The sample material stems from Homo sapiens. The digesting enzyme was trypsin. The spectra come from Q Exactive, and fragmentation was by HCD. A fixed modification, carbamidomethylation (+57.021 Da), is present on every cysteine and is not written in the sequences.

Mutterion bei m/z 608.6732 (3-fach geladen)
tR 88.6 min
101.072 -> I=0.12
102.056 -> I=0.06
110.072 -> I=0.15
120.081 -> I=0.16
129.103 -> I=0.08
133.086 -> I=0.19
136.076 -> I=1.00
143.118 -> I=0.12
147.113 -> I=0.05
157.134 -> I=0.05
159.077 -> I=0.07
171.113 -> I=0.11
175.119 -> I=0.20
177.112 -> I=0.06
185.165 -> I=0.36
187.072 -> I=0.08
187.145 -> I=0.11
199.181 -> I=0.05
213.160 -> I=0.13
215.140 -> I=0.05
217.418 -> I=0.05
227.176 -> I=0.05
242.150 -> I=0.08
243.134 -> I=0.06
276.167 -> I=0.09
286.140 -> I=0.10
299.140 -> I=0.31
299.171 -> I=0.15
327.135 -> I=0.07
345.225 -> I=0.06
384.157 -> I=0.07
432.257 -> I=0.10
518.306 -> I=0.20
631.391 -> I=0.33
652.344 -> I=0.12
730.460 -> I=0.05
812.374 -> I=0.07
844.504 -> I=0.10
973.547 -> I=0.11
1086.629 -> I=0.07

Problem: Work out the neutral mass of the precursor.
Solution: First m/z − 1.00728, then × 3: 1822.998 Da.

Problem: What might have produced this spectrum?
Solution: YYGLQILENVIK(gg)TR, probability 99%

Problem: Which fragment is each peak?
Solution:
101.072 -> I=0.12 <immonium Q>
102.056 -> I=0.06 <immonium E>
110.072 -> I=0.15 <n/a>
120.081 -> I=0.16 <n/a>
129.103 -> I=0.08 <n/a>
133.086 -> I=0.19 <n/a>
136.076 -> I=1.00 <immonium Y>
143.118 -> I=0.12 <GL-CO internal>
147.113 -> I=0.05 <n/a>
157.134 -> I=0.05 <n/a>
159.077 -> I=0.07 <n/a>
171.113 -> I=0.11 <GL internal>
175.119 -> I=0.20 <y1>
177.112 -> I=0.06 <n/a>
185.165 -> I=0.36 <VI-CO internal>
187.072 -> I=0.08 <n/a>
187.145 -> I=0.11 <n/a>
199.181 -> I=0.05 <IL-CO internal>
213.160 -> I=0.13 <VI internal>
215.140 -> I=0.05 <LE-CO internal>
217.418 -> I=0.05 <n/a>
227.176 -> I=0.05 <IL internal>
242.150 -> I=0.08 <LQ internal>
243.134 -> I=0.06 <LE internal>
276.167 -> I=0.09 <y2>
286.140 -> I=0.10 <n/a>
299.140 -> I=0.31 <a2>
299.171 -> I=0.15 <GLQ internal>
327.135 -> I=0.07 <b2>
345.225 -> I=0.06 <n/a>
384.157 -> I=0.07 <b3>
432.257 -> I=0.10 <n/a>
518.306 -> I=0.20 <y3>
631.391 -> I=0.33 <y4>
652.344 -> I=0.12 <n/a>
730.460 -> I=0.05 <y5>
812.374 -> I=0.07 <n/a>
844.504 -> I=0.10 <y6>
973.547 -> I=0.11 <y7>
1086.629 -> I=0.07 <y8>

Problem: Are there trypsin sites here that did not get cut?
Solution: Missed sites: 0.

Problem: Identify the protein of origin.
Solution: Exportin-1 (XPO1, O14980), residues 77 to 90.